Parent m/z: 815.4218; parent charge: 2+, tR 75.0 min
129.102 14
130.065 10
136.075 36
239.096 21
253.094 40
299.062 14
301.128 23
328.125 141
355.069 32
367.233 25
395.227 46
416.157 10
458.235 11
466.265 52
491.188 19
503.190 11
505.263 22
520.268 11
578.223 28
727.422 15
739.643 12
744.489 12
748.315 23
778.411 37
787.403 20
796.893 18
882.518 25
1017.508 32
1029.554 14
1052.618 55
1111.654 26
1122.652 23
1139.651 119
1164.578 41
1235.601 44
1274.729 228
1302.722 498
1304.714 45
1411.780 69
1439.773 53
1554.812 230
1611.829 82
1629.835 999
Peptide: [-17.0265]-QLGLAFLRGLSYHDG
Certainty: 0.99
Alternative assignments: none in contention
Modified residues: cyclisation to pyroglutamate on the N-terminus; Molecular formula: C75H112N20O21; Theoretical neutral mass: 1628.8311 Da; Explained intensity: 87%; Cleavages seen: 9 of 14; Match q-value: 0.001; Observed mass: 1628.829 Da; Stretches of unproven order: Q1-L4, L7-R8, G9-L10
Ion assignments:
136.075: immonium Y
253.094: internal HD
301.128: internal YH
328.125: y3
367.233: a4
395.227: b4
416.157: internal YHD
466.265: b5
491.188: y4
503.190: internal SYHD
578.223: y5
748.315: y7
882.518: b8
1017.508: y9
1052.618: b10
1111.654: a11
1139.651: b11
1164.578: y10
1235.601: y11
1274.729: a12
1302.722: b12
1411.780: a13
1439.773: b13
1554.812: b14
1629.835: prec

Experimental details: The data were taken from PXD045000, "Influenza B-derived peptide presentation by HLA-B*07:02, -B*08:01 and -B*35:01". The sample was sourced from Homo sapiens. The sample: strain: C1R.B*07:02; material: B-lymphoblastoid cells; genotype: transfected with HLA-B*07:02; treatment: uninfected; extract: HLA class I peptides immunopurified with W6/32 antibody; fraction: pool 7. Undigested sample; no protease applied. Note that the instrument was Q Exactive.